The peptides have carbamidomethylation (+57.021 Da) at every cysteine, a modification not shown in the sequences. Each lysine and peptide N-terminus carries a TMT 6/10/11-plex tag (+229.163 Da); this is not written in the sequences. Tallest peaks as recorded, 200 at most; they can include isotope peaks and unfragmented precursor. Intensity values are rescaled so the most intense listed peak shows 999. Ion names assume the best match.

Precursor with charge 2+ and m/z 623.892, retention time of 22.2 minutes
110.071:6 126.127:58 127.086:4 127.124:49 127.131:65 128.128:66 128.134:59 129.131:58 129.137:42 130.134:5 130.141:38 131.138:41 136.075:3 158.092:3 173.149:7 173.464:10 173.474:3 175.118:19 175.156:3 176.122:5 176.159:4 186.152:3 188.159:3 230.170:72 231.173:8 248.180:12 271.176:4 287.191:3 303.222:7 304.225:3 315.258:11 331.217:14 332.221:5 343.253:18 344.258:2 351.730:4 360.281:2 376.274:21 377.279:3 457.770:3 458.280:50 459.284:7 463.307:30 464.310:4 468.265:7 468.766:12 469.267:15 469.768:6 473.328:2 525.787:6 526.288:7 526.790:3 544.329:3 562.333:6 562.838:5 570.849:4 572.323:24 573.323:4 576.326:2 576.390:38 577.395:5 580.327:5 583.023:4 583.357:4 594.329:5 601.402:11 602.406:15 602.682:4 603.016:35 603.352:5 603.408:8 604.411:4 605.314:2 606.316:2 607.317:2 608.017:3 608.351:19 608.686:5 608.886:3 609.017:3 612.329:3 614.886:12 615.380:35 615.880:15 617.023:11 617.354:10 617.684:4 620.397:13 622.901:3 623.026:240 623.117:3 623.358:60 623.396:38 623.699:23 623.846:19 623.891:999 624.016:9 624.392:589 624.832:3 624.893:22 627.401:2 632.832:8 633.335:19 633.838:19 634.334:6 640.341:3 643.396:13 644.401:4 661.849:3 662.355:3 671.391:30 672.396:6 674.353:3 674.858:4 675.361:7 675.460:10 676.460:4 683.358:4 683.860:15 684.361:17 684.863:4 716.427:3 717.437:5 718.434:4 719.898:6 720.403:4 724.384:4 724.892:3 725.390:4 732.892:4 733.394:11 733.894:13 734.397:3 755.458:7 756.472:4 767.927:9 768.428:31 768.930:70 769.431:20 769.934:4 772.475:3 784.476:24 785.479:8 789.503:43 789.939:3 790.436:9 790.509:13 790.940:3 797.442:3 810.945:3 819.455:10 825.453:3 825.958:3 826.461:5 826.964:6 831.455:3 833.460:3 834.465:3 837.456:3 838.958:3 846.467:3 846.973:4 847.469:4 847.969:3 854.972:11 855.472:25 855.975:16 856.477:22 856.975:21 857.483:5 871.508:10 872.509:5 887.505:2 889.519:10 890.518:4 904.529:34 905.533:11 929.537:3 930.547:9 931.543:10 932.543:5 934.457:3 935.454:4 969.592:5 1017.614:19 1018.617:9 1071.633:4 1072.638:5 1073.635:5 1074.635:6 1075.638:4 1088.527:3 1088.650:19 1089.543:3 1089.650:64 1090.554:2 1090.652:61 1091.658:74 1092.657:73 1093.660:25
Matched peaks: 376.274: y1 +K | 463.307: y2 +S | 576.390: y3 +L | 675.460: y4 +V | 789.503: y5 +N | 904.529: y6 +N(deam) | 343.253: b1 +L | 458.280: b2 +N(deam) | 572.323: b3 +N | 671.391: b4 +V | 784.476: b5 +L | 871.508: b6 +S | 772.475: y5-NH3 | 887.505: y6-NH3 | 315.258: a1 | 544.329: a3 | 643.396: a4 | 614.886: precursor-H2O++ | 615.380: precursor-NH3++ | 623.891: precursor++ | 230.170: tag ion | 126.127: tag reporter | 127.124: tag reporter | 127.131: tag reporter | 128.128: tag reporter | 128.134: tag reporter | 129.131: tag reporter | 129.137: tag reporter | 130.134: tag reporter | 130.141: tag reporter | 131.138: tag reporter | 231.173: tag ion isotope | 344.258: b1 isotope | 377.279: y1 isotope | 459.284: b2 isotope | 464.310: y2 isotope | 573.323: b3 isotope | 577.395: y3 isotope | 615.880: precursor-NH3++ isotope | 624.392: precursor++ isotope | 624.893: precursor++ 2nd isotope | 644.401: a4 isotope | 672.396: b4 isotope | 676.460: y4 isotope | 785.479: b5 isotope | 790.509: y5 isotope | 872.509: b6 isotope | 905.533: y6 isotope
Candidate: LN(deam)NVLSK
Posterior probability: 99%
Modified residues: deamidation on N2
Chemical formula: C50[13C]8H101N11[15N]2O16
Share of listed intensity explained: 61%
Backbone bonds with an ion: 6 of 6
Protein: Dihydrolipoamide acetyltransferase component of pyruvate dehydrogenase complex (CTHT_0009610, G0S0D3)
Species: Chaetomium thermophilum
Precursor neutral mass: 1245.769 Da
Stretches of unproven order: none

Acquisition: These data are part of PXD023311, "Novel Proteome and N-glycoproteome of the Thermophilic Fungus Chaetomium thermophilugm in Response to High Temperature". The sample is from Thermochaetoides thermophila. Recorded for this sample: strain: CGMCC 3.17990; material: mycelium; medium: CCM medium; time: 3 days growth; temperature: 30, 50 and 55 °C mixed in one TMT set; fraction: 13. Proteolytic enzyme: trypsin. Acquisition details: instrument Q Exactive Plus, fragmentation HCD.